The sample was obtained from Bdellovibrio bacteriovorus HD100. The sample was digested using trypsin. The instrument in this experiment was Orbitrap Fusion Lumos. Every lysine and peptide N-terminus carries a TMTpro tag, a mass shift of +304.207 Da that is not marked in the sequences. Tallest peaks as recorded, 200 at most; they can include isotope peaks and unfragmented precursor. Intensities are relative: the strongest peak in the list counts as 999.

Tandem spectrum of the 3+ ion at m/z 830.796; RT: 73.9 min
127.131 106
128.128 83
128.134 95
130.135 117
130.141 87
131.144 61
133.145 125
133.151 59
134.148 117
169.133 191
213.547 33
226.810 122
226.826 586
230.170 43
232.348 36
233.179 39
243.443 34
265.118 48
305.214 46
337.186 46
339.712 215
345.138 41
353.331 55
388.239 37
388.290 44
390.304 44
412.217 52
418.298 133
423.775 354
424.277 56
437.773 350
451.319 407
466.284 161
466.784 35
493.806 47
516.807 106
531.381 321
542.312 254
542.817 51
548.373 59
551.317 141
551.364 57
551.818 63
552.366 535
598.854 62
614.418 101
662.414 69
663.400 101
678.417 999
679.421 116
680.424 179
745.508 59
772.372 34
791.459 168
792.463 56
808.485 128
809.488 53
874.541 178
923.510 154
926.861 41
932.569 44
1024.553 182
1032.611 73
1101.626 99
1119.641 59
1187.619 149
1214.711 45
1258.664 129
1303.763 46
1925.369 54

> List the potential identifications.
LIM(+15.99)PVGTSLAYTDQQTK
Chance of being right: 99%
Other contenders: -

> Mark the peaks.
- 678.42: b3
- 552.37: y2
- 451.32: y1
- 531.38: b2
- 1024.55: y6
- 680.42: y3
- 874.54: b5
- 791.46: y4-NH3
- 923.51: y5
- 1187.62: y7
- 418.30: b1
- 1258.66: y8
- 808.49: y4
- 133.15: reporter
- 134.15: reporter
- 130.14: reporter
- 679.42: b3 isotope
- 127.13: reporter
- 663.40: y3-NH3
- 614.42: b3-CH4SO
- 1101.63: b8-H2O
- 128.13: reporter
- 130.14: reporter
- 128.13: reporter
- 1032.61: b7
- 662.41: y3-H2O
- 131.14: reporter
- 133.15: reporter
- 1119.64: b8
- 792.46: y4-NH3 isotope
- 809.49: y4 isotope
- 265.12: int(YT)
- 305.21: intact tag
- 1303.76: b10
- 1214.71: b9-H2O
- 390.30: a1
- 345.14: int(TDQ)

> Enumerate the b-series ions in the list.
b1, b2, b3, b5, b7, b8 and b10.

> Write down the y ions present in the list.
y1, y2, y3, y4, y5, y6, y7 and y8.